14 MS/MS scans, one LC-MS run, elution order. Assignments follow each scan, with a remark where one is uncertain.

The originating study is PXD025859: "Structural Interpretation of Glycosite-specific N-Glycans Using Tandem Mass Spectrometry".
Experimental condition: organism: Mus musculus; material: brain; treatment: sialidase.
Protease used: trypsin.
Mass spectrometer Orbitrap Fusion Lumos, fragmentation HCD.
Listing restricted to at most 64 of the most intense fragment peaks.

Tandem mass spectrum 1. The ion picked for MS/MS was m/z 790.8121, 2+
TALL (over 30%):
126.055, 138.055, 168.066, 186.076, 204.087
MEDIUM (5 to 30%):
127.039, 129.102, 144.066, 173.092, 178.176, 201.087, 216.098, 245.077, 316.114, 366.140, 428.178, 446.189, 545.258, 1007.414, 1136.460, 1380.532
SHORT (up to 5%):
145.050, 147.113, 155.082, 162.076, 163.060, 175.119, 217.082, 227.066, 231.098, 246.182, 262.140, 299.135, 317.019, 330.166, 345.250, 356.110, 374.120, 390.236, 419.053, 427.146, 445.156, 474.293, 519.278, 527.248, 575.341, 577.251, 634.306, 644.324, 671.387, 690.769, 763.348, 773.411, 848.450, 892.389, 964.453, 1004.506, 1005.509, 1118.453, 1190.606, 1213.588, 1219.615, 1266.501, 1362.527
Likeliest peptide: AEDEEDEEDEKDK
Chance of being right: 0.90
Could also be: nothing close
Modified residues: none; Calculated mass: 1579.6009 Da; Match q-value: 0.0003; Residues the ladder does not order: A1-E2
Fragment ions: a_2 (173.092), y_8 (1007.414), y_1-H2O (129.102), b_3 (316.114), b_2 (201.087), y_9 (1136.460), y_11 (1380.532), y_1 (147.113), y_7 (892.389), y_5 (634.306), y_4 (519.278), y_2 (262.140), y_11++ (690.769), y_6 (763.348), y_3 (390.236), y_9-H2O (1118.453), b_4-H2O (427.146), b_4 (445.156), y_11-H2O (1362.527)

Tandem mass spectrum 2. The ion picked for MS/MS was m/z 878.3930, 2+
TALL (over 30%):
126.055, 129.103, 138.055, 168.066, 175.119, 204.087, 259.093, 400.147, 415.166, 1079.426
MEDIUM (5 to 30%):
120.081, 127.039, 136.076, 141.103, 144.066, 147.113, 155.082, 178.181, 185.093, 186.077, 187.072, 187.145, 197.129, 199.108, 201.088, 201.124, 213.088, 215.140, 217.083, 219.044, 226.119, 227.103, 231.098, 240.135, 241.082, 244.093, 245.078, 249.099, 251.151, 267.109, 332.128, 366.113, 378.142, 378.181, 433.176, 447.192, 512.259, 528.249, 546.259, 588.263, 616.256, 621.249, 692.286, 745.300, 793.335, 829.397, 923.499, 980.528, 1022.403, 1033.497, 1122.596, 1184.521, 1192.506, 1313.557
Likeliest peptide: EELAEGEEEIDHAER
Chance of being right: 0.65
Could also be: nothing close
Fragment ions: y_1 (175.119), b_2 (259.093), y_4 (512.259), y_10 (1184.521), b_2-H2O (241.082), a_2 (231.098), y_11 (1313.557)

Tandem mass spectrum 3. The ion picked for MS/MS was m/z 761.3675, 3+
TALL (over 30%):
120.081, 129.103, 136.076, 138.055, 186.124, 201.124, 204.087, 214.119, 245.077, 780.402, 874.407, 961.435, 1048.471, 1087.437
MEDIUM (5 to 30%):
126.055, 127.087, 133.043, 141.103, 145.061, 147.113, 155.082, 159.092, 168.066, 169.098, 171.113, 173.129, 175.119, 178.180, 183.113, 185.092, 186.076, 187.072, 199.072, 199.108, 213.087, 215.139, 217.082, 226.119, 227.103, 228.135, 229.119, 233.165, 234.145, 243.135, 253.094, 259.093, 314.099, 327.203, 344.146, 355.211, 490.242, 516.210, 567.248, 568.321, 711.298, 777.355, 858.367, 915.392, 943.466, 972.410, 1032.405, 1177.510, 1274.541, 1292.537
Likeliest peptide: NVIIWGN(deam)HSSTQ(deam)YPDVNHAK
Chance of being right: 0.55
Could also be: NVIIWGN(deam)HSSTQYPDVNHAK isolated at M+1 (0.10)
Deamidation and a 13C precursor both add about 1 Da.
Fragment ions, taking the likeliest candidate: y_2-NH3 (201.124), a_2 (186.124), Imm-Y (136.076), b_2 (214.119), y_1-H2O (129.103), y_7 (780.402), b_3 (327.203), y_1 (147.113), y_3 (355.211), Imm-W (159.092), y_5 (568.321), y_8 (943.466)

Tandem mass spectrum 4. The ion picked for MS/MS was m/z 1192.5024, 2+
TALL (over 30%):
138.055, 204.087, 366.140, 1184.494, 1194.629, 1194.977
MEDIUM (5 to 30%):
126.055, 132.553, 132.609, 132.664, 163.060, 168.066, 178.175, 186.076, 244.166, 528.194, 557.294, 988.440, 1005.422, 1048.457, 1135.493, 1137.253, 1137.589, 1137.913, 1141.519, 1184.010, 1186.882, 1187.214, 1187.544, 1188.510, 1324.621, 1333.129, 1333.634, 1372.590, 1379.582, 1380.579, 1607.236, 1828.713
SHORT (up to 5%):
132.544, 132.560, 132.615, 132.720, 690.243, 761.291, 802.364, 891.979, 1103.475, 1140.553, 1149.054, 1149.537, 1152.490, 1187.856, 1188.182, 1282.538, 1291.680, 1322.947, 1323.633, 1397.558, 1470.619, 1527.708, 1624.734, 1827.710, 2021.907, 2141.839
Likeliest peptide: DSAQ(deam)KDDMIFEDC(cam)GN(deam)VPSEPK
Chance of being right: 0.50
Could also be: nothing close
Fragment ions: y_5 (557.294), y_2 (244.166), y_12 isotope (1380.579), y_12 (1379.582), b_9 (1005.422), y_9 (988.440), b_16 (1827.710), b_7 (761.291), b_10 (1152.490), y_10 (1103.475)

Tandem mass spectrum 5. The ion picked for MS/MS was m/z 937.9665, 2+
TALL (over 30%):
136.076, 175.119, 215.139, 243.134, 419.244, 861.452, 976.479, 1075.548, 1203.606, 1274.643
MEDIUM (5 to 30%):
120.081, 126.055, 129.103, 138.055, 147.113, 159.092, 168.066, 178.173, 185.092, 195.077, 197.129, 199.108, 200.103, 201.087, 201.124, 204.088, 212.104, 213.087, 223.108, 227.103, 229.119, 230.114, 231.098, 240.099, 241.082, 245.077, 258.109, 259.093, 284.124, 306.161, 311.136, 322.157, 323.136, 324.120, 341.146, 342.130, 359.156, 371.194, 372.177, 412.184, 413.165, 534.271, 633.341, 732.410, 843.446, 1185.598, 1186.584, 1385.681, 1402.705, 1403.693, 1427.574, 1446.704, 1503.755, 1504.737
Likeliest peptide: LQ(deam)Q(deam)TQAQVDEVVDIMR
Chance of being right: 0.65
Could also be: LQ(deam)QTQ(deam)AQVDEVVDIMR (0.30)
These differ only in where the modification sits.
Fragment ions, taking the likeliest candidate: y_11 (1274.643), y_8 (976.479), y_9 (1075.548), y_3 (419.244), y_10 (1203.606), b_2 (243.134), y_7 (861.452), a_2 (215.139), y_1 (175.119), y_10-NH3 (1186.584), y_4 (534.271), y_6 (732.410), internal-TQ (230.114), internal-Q(deam)TQ-H2O (341.146), internal-Q(deam)T-H2O (213.087), y_5 (633.341), y_2 (306.161), internal-Q(deam)Q(deam) (259.093), internal-Q(deam)T (231.098), internal-TQ-H2O (212.104), y_12-NH3 (1385.681), y_10-H2O (1185.598), y_12 (1402.705), internal-EV-CO (201.124), y_13 (1503.755), y_7-H2O (843.446), internal-Q(deam)TQ (359.156), internal-EV (229.119), b_3 (372.177), internal-QA (200.103), internal-DE (245.077)

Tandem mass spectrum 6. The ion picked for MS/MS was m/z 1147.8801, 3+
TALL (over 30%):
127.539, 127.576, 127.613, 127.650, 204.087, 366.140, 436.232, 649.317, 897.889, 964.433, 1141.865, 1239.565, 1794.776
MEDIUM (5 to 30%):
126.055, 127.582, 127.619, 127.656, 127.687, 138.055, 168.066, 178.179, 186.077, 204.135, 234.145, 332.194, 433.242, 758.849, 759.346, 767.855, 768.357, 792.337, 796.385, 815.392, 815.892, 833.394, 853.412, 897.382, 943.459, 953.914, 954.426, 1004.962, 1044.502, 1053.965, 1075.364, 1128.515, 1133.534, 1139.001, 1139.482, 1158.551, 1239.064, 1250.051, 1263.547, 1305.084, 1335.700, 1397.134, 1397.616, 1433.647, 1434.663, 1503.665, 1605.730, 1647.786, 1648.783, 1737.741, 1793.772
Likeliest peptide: unassigned

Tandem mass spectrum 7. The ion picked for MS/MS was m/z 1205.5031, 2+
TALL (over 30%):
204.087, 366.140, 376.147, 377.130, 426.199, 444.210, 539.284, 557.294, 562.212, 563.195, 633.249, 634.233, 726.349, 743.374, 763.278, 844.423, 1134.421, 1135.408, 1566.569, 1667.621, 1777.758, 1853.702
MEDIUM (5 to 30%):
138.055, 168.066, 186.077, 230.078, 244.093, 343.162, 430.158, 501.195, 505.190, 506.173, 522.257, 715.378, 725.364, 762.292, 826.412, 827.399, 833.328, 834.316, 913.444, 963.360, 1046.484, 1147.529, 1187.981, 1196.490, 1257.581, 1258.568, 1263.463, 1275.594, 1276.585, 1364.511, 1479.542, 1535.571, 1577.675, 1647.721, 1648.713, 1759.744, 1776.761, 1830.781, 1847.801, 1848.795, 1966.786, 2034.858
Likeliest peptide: DNLTLWTSDTQGDEAEAGEGGEN(deam)
Chance of being right: 0.98
Could also be: nothing close
Modified residues: deamidation on N23; Calculated mass: 2408.9728 Da; Residues the ladder does not order: D1-N2, G12-D13, G20-N23
Fragment ions: b_5-H2O (539.284), y_7 (634.233), b_6 (743.374), y_6 (563.195), y_17 (1667.621), y_18 (1853.702), y_12 (1135.408), b_4 (444.210), b_5 (557.294), b_6-NH3 (726.349), b_7 (844.423), b_4-H2O (426.199), y_16 (1566.569), y_4 (377.130), y_8 (763.278), b_16 isotope (1777.758), b_17 isotope (1848.795), y_9 (834.316), internal-GEG (244.093), b_10 (1147.529), y_13 (1263.463), y_14 (1364.511), b_3 (343.162), b_7-NH3 (827.399), b_15 isotope (1648.713), b_11-NH3 (1258.568), b_2 (230.078), y_15 (1479.542), b_16 (1776.761), b_6-H2O (725.364), internal-QGDE (430.158), b_11 (1275.594), b_17 (1847.801), b_9 (1046.484), p-H2O++ (1196.490), b_17-NH3 (1830.781), y_10 (963.360), b_8-H2O (913.444), b_7-H2O (826.412), b_15 (1647.721), y_5 (506.173), b_16-NH3 (1759.744), y_19 (1966.786), a_6 (715.378), b_11-H2O (1257.581)

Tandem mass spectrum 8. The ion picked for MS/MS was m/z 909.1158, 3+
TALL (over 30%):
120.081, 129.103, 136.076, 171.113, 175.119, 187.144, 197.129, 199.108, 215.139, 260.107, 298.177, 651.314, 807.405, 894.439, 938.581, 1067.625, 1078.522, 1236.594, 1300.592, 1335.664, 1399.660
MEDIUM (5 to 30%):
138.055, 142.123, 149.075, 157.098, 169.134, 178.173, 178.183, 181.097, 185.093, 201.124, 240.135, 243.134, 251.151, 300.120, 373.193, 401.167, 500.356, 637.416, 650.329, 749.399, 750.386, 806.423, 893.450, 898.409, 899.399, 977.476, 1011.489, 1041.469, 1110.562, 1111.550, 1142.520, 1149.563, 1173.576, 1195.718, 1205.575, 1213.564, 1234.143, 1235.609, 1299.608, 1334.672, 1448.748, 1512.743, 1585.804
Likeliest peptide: unknown

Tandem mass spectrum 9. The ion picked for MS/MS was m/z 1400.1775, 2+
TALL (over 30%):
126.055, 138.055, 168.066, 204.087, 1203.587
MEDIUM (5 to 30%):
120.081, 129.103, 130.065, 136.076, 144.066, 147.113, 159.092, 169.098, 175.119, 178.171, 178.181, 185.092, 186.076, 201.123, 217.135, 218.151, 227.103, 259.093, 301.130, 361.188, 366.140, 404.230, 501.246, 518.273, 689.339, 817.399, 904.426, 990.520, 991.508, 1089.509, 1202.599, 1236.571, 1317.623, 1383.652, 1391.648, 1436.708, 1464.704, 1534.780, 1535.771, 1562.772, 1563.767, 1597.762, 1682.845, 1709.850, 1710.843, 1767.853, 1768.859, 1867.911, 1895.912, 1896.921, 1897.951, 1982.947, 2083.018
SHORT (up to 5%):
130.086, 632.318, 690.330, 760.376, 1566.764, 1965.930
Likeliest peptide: SGPFGQIFRPDN(deam)FVFGQSGAGNNWAK
Chance of being right: 0.90
Could also be: SGPFGQ(deam)IFRPDNFVFGQSGAGNNWAK (0.10)
These differ only in where the modification sits.
Modified residues: deamidation on N12; Calculated mass: 2798.3201 Da; Residues the ladder does not order: S1-F8, P10-D11
Fragment ions, taking the likeliest candidate: b_14 (1563.767), b_11 (1202.599), y_4 (518.273), y_3 (404.230), a_14 (1535.771), b_15 (1710.843), b_12 (1317.623), a_15 (1682.845), y_6 (689.339), y_2 (218.151), y_1-H2O (129.103), y_11 (1089.509), b_17 isotope (1896.921), y_9 (904.426), Imm-W (159.092), y_12 (1236.571), b_13 (1464.704), b_9 (990.520), y_8 (817.399), Imm-F (120.081), p-NH3++ (1391.648), b_17 (1895.912), y_1 (147.113), b_16 isotope (1768.859), a_17 (1867.911), a_13 (1436.708), b_16 (1767.853), y_4-NH3 (501.246), y_2-NH3 (201.123), b_18 (1982.947), y_18 (1965.930), y_7 (760.376), y_1-NH3 (130.086), y_5 (632.318)

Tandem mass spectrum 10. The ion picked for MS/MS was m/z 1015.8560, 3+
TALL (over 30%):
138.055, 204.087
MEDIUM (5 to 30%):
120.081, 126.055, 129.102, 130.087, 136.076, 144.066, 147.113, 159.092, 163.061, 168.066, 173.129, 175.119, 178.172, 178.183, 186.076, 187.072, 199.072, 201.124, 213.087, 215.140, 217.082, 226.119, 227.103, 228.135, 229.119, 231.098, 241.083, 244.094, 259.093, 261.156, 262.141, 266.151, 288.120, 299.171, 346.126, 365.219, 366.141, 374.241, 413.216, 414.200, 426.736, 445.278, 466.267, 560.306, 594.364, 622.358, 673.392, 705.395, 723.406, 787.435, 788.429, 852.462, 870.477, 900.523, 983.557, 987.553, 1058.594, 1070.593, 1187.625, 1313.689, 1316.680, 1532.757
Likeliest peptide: TVPPAVTGVTFLSGGQSEEEASINLN(deam)AINK isolated at M+1
Chance of being right: 0.85
Could also be: nothing close
Modified residues: deamidation on N26; Calculated mass: 3043.5350 Da; Residues the ladder does not order: T1-V2, P3-A5, V6-G8, V9-F11, L12-Q16, S17-E18
Fragment ions: Imm-F (120.081), a_2 (173.129), internal-VPPA (365.219), y_2 (261.156), y_9 (987.553), b_8 (723.406), y_1-H2O (129.102), b_2 (201.124), y_7 (787.435), internal-PPA (266.151), b_8-H2O (705.395), y_10 (1058.594), y_4 (445.278), y_1 (147.113), b_5 (466.267), y_5 (560.306), b_11 (1070.593), y_3 (374.241), y_12 (1316.680), y_8 (900.523), internal-AIN (299.171), internal-NLN(deam)A (414.200), y_6 (673.392), y_1-NH3 (130.087), y_11 (1187.625), internal-EAS (288.120), y_14 (1532.757), internal-SEE (346.126)

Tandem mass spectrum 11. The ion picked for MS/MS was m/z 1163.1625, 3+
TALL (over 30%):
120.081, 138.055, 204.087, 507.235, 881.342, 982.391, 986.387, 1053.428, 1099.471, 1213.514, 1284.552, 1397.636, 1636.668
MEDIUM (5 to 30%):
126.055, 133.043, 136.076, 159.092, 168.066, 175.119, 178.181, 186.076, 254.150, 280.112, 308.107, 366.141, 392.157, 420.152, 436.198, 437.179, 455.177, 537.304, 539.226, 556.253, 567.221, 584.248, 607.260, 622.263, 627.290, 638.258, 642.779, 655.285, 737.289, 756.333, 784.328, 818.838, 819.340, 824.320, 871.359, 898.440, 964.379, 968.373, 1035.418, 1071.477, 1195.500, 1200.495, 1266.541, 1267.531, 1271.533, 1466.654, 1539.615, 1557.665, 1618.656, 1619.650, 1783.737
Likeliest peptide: T(ph)FTGHESDINAIC(cam)FFPKGNAFATGSDDATC(cam)R
Chance of being right: 0.70
Could also be: TFT(ph)GHESDINAIC(cam)FFPKGNAFATGSDDATC(cam)R (0.10); TFTGHES(ph)DINAIC(cam)FFPKGNAFATGSDDATC(cam)R (0.05)
These differ only in where the modification sits.
Fragment ions, taking the likeliest candidate: Imm-F (120.081), y_10 (1053.428), y_9 (982.391), y_4 (507.235), y_8 (881.342), y_5 (622.263), y_11 (1200.495), b_6-H3PO4 (655.285), Imm-C(cam) (133.043), y_1 (175.119), y_7 (824.320), y_10-H2O (1035.418), y_6 (737.289), y_12 (1271.533), y_3 (436.198), internal-C(cam)FF (455.177), y_9-H2O (964.379)

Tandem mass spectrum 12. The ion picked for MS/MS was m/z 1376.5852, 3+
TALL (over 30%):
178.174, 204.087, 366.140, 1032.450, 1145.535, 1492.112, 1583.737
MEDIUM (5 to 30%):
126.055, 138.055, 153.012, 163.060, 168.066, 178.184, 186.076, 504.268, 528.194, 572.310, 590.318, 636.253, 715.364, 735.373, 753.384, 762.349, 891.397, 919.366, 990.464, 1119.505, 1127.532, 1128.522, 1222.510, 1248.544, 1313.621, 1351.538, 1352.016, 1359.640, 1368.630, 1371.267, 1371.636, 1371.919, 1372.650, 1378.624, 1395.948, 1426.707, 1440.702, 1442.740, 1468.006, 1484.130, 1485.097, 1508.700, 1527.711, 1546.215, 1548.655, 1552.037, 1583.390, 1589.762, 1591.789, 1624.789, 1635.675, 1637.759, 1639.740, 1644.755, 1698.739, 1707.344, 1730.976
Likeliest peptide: GMQAMDGEVLLPALYEEEEEEEEEEEEVEEEQ(deam)VEK
Chance of being right: 0.85
Could also be: nothing close
Modified residues: deamidation on Q32; Calculated mass: 4126.7294 Da; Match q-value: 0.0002; Residues the ladder does not order: G1-V9, P12-A13, Q32-K35
Fragment ions: b_11 (1145.535), y_24++ (1492.112), b_10 (1032.450), y_7 (891.397), y_25++ (1548.655), b_9 (919.366), y_9 (1119.505), y_8 (990.464), b_11-H2O (1127.532), y_10 (1248.544), y_6 (762.349), b_15 (1589.762), b_14 (1426.707), y_4 (504.268), b_13 (1313.621), y_13 (1635.675)

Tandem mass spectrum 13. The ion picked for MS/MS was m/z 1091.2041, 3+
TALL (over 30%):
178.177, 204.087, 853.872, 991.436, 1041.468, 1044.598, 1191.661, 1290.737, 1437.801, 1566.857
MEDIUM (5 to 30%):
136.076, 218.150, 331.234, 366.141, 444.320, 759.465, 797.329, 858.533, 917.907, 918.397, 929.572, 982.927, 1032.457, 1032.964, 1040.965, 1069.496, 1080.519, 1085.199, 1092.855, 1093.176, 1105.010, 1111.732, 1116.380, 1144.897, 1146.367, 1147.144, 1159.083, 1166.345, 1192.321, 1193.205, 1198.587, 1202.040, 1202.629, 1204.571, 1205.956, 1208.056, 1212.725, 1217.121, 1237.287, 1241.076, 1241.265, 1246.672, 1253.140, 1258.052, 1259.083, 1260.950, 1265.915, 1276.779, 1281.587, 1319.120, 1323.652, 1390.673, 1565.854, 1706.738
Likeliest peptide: EVYSHVTC(cam)ATDTN(deam)NIQFVFDAVTDVIIAK
Chance of being right: 0.55
Could also be: EVYSHVTC(cam)ATDTNN(deam)IQFVFDAVTDVIIAK (0.25)
These differ only in where the modification sits.
Fragment ions, taking the likeliest candidate: y_11 (1191.661), y_13 (1437.801), y_12 (1290.737), b_18++ isotope (1041.468), b_15++ (853.872), b_17++ (991.436), y_10 (1044.598), y_14 isotope (1566.857), y_7 (759.465), y_8 (858.533), p-H2O+++ (1085.199), b_16++ (917.907), y_14 (1565.854), b_14++ (797.329), b_18-NH3++ isotope (1032.964), b_18++ (1040.965), y_2 (218.150), Imm-Y (136.076), b_17-NH3++ (982.927), b_15 (1706.738), b_18-NH3++ (1032.457), y_3 (331.234), y_9 (929.572), y_4 (444.320)

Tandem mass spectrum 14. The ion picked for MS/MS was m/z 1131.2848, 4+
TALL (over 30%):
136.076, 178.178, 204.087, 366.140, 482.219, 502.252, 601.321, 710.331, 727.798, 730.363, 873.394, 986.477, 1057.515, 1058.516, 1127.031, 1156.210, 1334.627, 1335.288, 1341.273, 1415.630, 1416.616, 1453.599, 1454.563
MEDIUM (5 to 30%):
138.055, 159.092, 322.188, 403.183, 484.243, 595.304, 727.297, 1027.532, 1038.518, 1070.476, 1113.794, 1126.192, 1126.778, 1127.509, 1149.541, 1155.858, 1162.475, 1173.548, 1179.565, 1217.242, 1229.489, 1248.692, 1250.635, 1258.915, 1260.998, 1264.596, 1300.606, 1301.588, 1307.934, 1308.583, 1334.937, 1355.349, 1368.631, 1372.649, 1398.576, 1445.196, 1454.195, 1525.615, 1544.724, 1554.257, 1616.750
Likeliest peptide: VSDTVVEPYN(deam)ATLSVHQLVENTDETYSIDNEALYDIC(cam)FR isolated at M+1
Chance of being right: 0.30
Could also be: VSDTVVEPYNATLSVHQ(deam)LVENTDETYSIDN(deam)EALYDIC(cam)FR (0.20); VSDTVVEPYN(deam)ATLSVHQLVENTDETYSIDN(deam)EALYDIC(cam)FR (0.15); VSDTVVEPYNATLSVHQLVEN(deam)TDETYSIDNEALYDIC(cam)FR isolated at M+1 (0.10)
Fragment ions, taking the likeliest candidate: y_6 (873.394), y_5 (710.331), b_5 (502.252), y_3 (482.219), y_8 isotope (1058.516), b_7 (730.363), y_8 (1057.515), y_7 (986.477), b_6 (601.321), y_11 (1415.630), p-NH3++++ isotope (1127.031), Imm-Y (136.076), p-NH3++++ (1126.778), b_5-H2O (484.243), y_32+++ (1264.596), b_4 (403.183), b_19++ (1027.532), y_2 (322.188), y_4 (595.304), y_10 (1300.606)